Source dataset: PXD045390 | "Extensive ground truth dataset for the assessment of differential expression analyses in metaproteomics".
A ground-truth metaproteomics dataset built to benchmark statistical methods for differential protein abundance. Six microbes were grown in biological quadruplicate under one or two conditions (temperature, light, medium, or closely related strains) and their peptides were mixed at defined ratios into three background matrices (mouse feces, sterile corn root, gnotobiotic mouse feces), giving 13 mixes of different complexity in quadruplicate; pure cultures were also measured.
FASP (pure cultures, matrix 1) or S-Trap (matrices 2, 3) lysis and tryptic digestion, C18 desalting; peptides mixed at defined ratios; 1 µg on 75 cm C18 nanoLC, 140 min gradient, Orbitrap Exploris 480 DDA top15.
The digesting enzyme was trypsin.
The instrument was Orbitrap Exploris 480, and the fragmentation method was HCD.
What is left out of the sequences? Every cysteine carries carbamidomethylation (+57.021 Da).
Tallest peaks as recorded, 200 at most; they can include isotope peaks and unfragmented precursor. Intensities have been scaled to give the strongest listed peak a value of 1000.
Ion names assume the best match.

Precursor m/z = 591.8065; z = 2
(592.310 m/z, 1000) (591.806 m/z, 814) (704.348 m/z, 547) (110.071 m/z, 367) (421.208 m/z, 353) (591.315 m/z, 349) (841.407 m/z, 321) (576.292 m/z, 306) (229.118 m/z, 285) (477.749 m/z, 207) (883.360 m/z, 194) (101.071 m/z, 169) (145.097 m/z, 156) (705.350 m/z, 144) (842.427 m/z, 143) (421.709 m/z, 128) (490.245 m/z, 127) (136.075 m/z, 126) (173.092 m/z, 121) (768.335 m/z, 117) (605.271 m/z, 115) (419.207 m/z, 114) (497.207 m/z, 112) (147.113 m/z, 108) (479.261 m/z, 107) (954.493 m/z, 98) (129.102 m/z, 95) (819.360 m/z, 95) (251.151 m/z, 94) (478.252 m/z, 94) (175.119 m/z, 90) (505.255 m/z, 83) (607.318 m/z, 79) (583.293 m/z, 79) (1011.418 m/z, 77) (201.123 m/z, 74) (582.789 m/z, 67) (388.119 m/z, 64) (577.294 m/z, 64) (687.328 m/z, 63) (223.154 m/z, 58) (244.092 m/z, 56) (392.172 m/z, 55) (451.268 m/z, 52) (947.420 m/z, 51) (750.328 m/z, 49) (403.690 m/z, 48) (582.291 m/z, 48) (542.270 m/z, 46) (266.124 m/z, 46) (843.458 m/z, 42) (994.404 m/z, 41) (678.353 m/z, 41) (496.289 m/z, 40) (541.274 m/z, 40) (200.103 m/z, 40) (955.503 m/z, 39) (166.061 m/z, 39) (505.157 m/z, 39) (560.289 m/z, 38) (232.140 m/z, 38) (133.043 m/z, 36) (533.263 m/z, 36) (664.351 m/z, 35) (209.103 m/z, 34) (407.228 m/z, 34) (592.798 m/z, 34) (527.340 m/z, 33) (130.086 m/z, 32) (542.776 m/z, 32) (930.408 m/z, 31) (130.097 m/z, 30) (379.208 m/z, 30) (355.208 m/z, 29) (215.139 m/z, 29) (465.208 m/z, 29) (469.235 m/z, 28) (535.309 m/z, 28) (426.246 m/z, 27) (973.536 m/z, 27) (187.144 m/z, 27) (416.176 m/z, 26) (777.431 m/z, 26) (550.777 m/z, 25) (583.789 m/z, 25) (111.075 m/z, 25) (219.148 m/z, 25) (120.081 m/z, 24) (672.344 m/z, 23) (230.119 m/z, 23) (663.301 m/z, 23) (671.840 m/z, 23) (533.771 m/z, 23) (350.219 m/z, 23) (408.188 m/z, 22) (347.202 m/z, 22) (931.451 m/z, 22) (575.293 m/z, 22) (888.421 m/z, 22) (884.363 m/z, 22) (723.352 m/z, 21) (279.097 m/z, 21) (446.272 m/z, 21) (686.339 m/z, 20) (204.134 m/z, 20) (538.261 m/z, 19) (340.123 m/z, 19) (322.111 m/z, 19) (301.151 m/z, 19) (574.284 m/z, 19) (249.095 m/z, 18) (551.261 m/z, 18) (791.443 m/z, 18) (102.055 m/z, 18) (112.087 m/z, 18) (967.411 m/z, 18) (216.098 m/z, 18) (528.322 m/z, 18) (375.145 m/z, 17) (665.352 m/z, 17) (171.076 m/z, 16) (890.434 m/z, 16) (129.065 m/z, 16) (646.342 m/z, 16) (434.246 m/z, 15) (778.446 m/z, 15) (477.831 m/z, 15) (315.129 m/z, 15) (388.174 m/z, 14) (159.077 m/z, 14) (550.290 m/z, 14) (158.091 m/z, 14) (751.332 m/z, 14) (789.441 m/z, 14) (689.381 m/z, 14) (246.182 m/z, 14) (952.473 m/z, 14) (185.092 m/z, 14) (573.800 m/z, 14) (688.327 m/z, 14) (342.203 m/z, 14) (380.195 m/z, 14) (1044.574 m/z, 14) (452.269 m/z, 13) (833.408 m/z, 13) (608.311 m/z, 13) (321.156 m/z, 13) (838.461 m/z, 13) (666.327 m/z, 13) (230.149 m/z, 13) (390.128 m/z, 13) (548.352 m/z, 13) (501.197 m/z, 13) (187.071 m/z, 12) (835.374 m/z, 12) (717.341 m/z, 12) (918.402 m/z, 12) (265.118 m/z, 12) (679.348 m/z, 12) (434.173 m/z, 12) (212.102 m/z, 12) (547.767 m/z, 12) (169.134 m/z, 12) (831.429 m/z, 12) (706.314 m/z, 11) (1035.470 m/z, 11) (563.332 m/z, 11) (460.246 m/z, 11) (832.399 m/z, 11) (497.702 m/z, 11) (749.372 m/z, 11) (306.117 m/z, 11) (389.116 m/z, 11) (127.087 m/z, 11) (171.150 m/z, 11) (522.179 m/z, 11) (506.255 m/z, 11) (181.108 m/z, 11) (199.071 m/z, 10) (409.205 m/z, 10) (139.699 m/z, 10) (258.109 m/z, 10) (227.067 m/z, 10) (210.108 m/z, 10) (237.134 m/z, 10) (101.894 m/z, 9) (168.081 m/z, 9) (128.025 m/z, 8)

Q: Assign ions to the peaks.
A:
101.071,Q immonium
102.055,E immonium
110.071,H immonium
111.075,H immonium 13C
112.087,R-17 immonium
133.043,C(cam) immonium
158.091,y1-17
175.119,y1
200.103,int QA
201.123,a2
223.154,int IH-28
229.118,b2
230.119,b2 13C
232.140,y2
251.151,int IH
266.124,int HQ
342.203,b3
375.145,y3-17
379.208,int IHQ
380.195,int EIH
392.172,y3
421.208,y7^2
421.709,y7^2 13C
451.268,a4
452.269,a4 13C
469.235,y8-17^2
477.749,y8^2
478.252,y8^2 13C
479.261,b4
505.255,y4
506.255,y4 13C
533.263,y9-18^2
542.270,y9^2
542.776,y9^2 13C
576.292,y5
577.294,y5 13C
583.293,parent-17^2
591.806,parent^2
592.310,parent^2 13C
607.318,b5
678.353,b6
687.328,y6-17
688.327,y6-17 13C
704.348,y6
705.350,y6 13C
791.443,b7
841.407,y7
954.493,y8
955.503,y8 13C

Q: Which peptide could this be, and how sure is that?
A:
* VEIHQALCGR: very strong